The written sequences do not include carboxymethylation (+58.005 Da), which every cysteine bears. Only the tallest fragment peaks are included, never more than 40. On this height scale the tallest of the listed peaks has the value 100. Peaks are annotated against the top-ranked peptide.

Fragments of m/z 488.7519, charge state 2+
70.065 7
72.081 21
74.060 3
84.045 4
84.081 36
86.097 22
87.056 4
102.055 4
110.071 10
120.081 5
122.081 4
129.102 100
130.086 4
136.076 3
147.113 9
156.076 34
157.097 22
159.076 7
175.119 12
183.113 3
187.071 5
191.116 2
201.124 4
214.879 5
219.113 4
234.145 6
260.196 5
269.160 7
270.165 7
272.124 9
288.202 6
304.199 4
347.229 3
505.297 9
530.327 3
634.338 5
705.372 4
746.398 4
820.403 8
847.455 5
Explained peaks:
* 72.081 = imm(V)
* 74.060 = imm(T)
* 84.081 = imm(K-17)
* 86.097 = imm(L/I)
* 129.102 = a2
* 130.086 = y1-17
* 147.113 = y1
* 157.097 = b2
* 159.076 = int. GT
* 183.113 = int. LS-18
* 187.071 = int. DA
* 201.124 = int. LS
* 234.145 = y2
* 272.124 = b3
* 347.229 = y3
* 505.297 = y5
* 634.338 = y6
* 705.372 = y7
* 820.403 = y8
Ranked matches:
* GVDAQ[Deamidated]GTLSK (0.99)
Modifications: deamidation on Q5
Chemical formula: C40H69N11O17
Calculated mass: 975.4873 Da
Species: Callithrix jacchus
Observed mass: 975.489 Da

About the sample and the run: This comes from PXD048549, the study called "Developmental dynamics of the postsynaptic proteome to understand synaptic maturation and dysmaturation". Species listed for the study: Callithrix jacchus and Mus musculus. The study tracks how the protein composition of the postsynaptic density changes during brain development in mice (2 to 12 weeks) and common marmosets (0 to 24 months) using label-free proteomics of purified postsynaptic density fractions. This dataset holds a single marmoset brain run, so it supports no within-dataset comparison. The digesting enzyme was trypsin. Run on Q Exactive HF-X, fragmented with HCD.